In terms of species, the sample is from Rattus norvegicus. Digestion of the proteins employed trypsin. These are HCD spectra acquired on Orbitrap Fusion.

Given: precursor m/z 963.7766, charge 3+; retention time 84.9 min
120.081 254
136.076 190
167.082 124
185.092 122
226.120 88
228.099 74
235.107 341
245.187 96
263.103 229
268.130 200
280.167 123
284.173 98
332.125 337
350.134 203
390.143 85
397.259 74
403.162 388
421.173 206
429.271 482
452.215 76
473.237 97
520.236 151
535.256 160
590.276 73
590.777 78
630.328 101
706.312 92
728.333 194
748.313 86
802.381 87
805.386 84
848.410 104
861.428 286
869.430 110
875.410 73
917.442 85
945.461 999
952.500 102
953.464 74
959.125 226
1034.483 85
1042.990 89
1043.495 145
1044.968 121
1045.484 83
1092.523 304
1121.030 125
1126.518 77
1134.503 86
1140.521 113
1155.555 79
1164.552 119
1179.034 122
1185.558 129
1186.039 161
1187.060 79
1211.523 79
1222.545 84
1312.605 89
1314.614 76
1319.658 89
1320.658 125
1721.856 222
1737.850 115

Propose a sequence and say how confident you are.
DFSAVEGVSM[Oxidation]EPGTFNLFPC[Carbamidomethyl]YQIHK [0.99]

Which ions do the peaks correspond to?
284.173 is y2, 397.259 is y3, 848.410 is y6, 945.461 is y7, 473.237 is y7 2+, 1092.523 is y8, 1319.658 is y10, 1721.856 is y14, 861.428 is y14 2+, 1042.990 is y17 2+, 1121.030 is y19 2+, 1185.558 is y20 2+, 263.103 is b2, 350.134 is b3, 421.173 is b4, 520.236 is b5, 706.312 is b7, 805.386 is b8, 917.442 is y15-NH3 2+, 1034.483 is y17-NH3 2+, 332.125 is b3-H2O, 403.162 is b4-H2O, 235.107 is a2, 630.328 is int(PGTFNL), 120.081 is imm F, 136.076 is imm Y, 1043.495 is y17 2+ isotope, 1320.658 is y10 isotope

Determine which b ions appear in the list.
b2, b3, b4, b5, b7 and b8.

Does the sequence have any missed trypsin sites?
There are none.

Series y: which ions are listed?
y2, y3, y6, y7, y8, y10, y14, y17, y19 and y20.

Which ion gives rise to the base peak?
The annotation at m/z 945.461 is y7, which stands for the last 7 residues (PCYQIHK), charge 1+.